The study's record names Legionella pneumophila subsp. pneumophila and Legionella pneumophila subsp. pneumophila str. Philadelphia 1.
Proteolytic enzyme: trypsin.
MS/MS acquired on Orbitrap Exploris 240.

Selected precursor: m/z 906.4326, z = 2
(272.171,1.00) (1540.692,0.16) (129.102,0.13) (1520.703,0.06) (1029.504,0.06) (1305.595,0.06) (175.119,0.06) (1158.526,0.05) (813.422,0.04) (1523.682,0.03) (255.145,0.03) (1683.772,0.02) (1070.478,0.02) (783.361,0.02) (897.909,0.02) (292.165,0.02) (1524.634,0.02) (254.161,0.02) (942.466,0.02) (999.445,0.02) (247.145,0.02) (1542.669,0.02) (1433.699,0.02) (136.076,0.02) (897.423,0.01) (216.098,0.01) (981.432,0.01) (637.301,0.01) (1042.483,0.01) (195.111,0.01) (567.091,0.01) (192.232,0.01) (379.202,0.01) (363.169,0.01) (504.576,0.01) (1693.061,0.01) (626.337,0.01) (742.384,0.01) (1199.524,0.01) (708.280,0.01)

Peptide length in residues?
The peptide has 15 residues.

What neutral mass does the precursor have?
The value is 1810.851 Da, the product of (m/z − 1.00728) and 2.

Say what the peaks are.
175.119 y1+, 272.171 y2+, 742.384 y6+, 813.422 y7+, 942.466 y8+, 1029.504 y9+, 1158.526 y10+, 1305.595 y11+, 1520.703 y13+, 1683.772 y14+, 292.165 b2+, 379.202 b3+, 783.361 b6+, 999.445 b8+, 1070.478 b9+, 1540.692 b13+, 254.161 y2-H2O+, 255.145 y2-NH3+, 637.301 b5-NH3+, 981.432 b8-H2O+, 1523.682 b13-NH3+, 1042.483 a9+, 897.423 precursor-H2O++, 897.909 precursor-NH3++, 216.098 internal-SQ, 363.169 internal-SQF, 136.076 immonium Y

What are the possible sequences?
{"KYSQFESEAQNIDPR": 0.99}

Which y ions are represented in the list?
y1, y2, y6, y7, y8, y9, y10, y11, y13 and y14.

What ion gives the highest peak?
m/z 272.171, ion y2+, the last 2 residues (PR), charge 1+.

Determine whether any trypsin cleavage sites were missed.
Count: 1. Location: after K1.